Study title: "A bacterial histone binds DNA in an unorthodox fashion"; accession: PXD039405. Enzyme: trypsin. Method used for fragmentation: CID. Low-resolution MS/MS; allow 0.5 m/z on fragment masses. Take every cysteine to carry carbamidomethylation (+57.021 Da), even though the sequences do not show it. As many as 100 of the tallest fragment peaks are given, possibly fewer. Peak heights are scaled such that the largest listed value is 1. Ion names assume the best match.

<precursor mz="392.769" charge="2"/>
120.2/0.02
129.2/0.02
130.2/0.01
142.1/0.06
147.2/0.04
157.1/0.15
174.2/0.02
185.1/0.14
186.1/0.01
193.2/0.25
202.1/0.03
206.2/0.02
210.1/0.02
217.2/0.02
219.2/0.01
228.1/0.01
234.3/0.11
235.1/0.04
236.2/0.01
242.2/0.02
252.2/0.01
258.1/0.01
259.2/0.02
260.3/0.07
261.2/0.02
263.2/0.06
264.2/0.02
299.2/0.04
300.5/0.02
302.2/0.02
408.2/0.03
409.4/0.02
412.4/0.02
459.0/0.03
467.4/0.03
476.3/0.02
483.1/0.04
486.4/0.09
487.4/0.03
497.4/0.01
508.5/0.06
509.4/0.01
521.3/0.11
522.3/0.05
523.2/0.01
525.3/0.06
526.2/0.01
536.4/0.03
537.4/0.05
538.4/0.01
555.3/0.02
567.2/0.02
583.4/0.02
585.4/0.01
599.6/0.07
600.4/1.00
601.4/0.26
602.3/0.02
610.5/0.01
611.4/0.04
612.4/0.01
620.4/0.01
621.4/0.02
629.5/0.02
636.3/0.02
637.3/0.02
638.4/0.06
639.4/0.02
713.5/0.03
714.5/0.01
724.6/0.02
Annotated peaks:
147.2  y1
157.1  a2
185.1  b2
260.3  y2
299.2  b3
412.4  b4
486.4  y4
487.4  y4 M+1
525.3  b5
526.2  b5 M+1
583.4  y5-NH3
600.4  y5
601.4  y5 M+1
621.4  b6-NH3
638.4  b6
639.4  b6 M+1
713.5  y6
714.5  y6 M+1
What it could be:
- AINLILK - high, 90%
- ALNILLK - very low, 10%
Modifications: none
Molecular formula: C37H69N9O9
Theoretical neutral mass: 783.5218 Da
Bond coverage: 6 of 6
Neutral mass: 783.523 Da
Order not fixed by the main ion series: none